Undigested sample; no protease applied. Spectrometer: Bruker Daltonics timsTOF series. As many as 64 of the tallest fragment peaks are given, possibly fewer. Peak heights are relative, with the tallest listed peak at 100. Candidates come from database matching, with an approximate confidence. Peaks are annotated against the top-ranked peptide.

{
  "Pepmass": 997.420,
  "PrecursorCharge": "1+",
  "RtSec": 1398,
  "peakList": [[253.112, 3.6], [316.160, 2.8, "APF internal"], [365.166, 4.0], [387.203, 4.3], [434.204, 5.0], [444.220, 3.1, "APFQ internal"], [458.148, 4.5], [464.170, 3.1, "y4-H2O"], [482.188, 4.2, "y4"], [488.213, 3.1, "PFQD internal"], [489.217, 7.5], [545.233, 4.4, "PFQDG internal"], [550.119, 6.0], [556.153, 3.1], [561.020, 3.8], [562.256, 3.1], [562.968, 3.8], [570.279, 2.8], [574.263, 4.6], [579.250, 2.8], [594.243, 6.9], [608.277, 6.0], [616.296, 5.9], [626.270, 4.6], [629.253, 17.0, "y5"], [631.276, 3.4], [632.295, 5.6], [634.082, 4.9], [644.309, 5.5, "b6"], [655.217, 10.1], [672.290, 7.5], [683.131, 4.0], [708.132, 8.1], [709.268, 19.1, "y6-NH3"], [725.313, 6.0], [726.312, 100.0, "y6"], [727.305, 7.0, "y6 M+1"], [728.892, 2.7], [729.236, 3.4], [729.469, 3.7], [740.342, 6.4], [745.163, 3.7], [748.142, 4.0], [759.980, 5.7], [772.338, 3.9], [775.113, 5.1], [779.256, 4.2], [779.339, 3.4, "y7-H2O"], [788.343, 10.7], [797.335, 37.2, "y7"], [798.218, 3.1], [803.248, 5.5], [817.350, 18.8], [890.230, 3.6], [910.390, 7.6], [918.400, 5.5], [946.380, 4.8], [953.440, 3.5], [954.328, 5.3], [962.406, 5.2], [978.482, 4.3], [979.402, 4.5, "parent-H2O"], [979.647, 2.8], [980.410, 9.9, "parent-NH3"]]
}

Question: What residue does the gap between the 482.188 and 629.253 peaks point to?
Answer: Here the gap is 147.065, a match for phenylalanine (F) with its residue mass of 147.068.

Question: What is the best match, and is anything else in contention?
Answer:
1. AEAPFQDGY (0.99)

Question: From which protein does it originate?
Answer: 28S rRNA (uridine-N(3))-methyltransferase (SPOUT1, Q5T280), residues 275 to 283.

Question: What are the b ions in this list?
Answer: b6.

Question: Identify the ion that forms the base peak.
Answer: The signal at m/z 726.312 is annotated y6: the last 6 residues (PFQDGY), charge 1+.

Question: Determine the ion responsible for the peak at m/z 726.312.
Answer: The signal at m/z 726.312 corresponds to y6, namely the last 6 residues (PFQDGY), charge 1+.